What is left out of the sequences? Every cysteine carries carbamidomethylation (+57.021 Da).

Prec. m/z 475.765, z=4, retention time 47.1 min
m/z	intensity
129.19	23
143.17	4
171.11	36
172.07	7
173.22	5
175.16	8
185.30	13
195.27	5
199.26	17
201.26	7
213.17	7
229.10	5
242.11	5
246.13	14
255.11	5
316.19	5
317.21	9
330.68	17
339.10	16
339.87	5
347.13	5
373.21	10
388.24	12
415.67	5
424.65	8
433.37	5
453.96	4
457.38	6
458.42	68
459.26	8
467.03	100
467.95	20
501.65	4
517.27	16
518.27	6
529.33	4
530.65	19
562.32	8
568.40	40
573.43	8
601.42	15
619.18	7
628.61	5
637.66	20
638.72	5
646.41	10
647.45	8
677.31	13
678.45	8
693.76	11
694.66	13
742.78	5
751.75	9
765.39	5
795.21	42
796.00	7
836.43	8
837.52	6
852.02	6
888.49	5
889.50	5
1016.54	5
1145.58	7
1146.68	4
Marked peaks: 171.11 is a2 | 175.16 is y1 | 199.26 is b2 | 229.10 is y2-NH3 | 246.13 is y2 | 317.21 is y3 | 388.24 is y4 | 517.27 is y5 | 518.27 is y5 isotope | 530.65 is y14^3 | 568.40 is y15^3 | 573.43 is y10^2 | 637.66 is y11^2 | 646.41 is y6 | 693.76 is y12^2 | 751.75 is y13^2 | 795.21 is y14^2 | 888.49 is y8 | 1016.54 is y9 | 1145.58 is y10 | 1146.68 is y10 isotope
Sequences that fit:
1) VVLSDLKEKELEEAAAR (0.99)
Formula: C82H142N22O29 | Calculated mass: 1899.0313 Da | Share of listed intensity explained: 38% | Stretches of unproven order: E10-L11

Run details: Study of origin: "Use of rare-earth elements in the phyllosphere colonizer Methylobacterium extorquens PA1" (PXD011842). The biological material was derived from Methylorubrum extorquens PA1. Recorded for this sample: strain: PA1; material: bacterial cells; setting: in planta (Arabidopsis thaliana phyllosphere). Cleavage enzyme: trypsin. MS/MS on Orbitrap Fusion, fragmentation by HCD. The fragment scans are low resolution (about ±0.5 m/z).